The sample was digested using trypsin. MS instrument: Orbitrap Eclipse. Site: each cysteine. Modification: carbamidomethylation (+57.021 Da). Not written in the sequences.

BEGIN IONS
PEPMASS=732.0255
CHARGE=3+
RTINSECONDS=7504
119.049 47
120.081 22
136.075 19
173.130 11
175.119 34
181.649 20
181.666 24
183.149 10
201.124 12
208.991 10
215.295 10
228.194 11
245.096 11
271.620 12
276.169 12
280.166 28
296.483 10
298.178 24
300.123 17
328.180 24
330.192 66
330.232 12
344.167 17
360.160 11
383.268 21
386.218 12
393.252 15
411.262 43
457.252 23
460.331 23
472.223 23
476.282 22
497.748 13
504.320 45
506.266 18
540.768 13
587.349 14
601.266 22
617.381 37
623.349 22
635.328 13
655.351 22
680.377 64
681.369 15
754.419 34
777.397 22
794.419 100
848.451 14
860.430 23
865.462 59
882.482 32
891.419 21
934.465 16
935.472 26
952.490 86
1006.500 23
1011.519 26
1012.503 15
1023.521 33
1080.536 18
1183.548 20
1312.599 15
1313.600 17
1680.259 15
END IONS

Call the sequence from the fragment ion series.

A neutral mass of 2193.055 Da follows from the precursor at m/z 732.0255 with charge 3+.

y series, read from the C-terminus, starting from water plus a proton (19.018):
y1 175.119: +156.101 = R
y2 276.169: +101.050 = T
y4 476.282: +200.113 = possibly L/I + S, or T + V
y5 623.349: +147.067 = F
y6 680.377: +57.028 = G
y7 794.419: +114.042 = N
y8 865.462: +71.043 = A
y9 952.490: +87.028 = S
y10 1023.521: +71.031 = A
y11 1183.548: +160.027 = C(+57.02)
y12 1312.599: +129.051 = E
MH+ exceeds the last y ion by 881.46, corresponding to an unread stretch

b series, N-terminal end first, starting from the mass of a proton (1.007):
b ion 298.178: +297.171 = an unread stretch
b ion 411.262: +113.084 = L/I
b ion 655.351: +244.089 = possibly D + E, or M(+15.99) + P
b ion 754.419: +99.068 = V
b ion 882.482: +128.063 = Q
b ion 1011.519: +129.037 = E

So far the sequence reads <gap 297.171>L<gap 244.089>VQECASANGF<gap 200.113>TR, with masses in place of the unread parts. I and L are not distinguished.

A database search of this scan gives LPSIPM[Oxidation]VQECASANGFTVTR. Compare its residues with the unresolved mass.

Gap 297.171 -> LPS (297.169)
Gap 244.089 -> PM[Oxidation] (244.088)
Gap 200.113 -> TV (200.116)
Total: 2193.056 Da calculated, 2193.055 Da from the precursor.

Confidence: 0.98
Assigned peaks: imm. F 120.081, internal-SI-CO 173.130, y(1) 175.119, a(2) 183.149, internal-SI 201.124, internal-PM[Oxidation] 245.096, y(2) 276.169, b(3)-H2O 280.166, b(3) 298.178, internal-PM[Oxidation]V 344.167, a(4) 383.268, b(4)-H2O 393.252, b(4) 411.262, internal-IPM[Oxidation]V 457.252, internal-PM[Oxidation]VQ 472.223, y(4) 476.282, internal-PM[Oxidation]VQE 601.266, y(5) 623.349, b(6) 655.351, y(6) 680.377, b(7) 754.419, y(7)-NH3 777.397, y(7) 794.419, y(8) 865.462, b(8) 882.482, y(9)-H2O 934.465, y(9)-NH3 935.472, y(9) 952.490, y(10)-NH3 1006.500, b(9) 1011.519, y(10) 1023.521, y(11) 1183.548, y(12) 1312.599, y(12) M+1 1313.600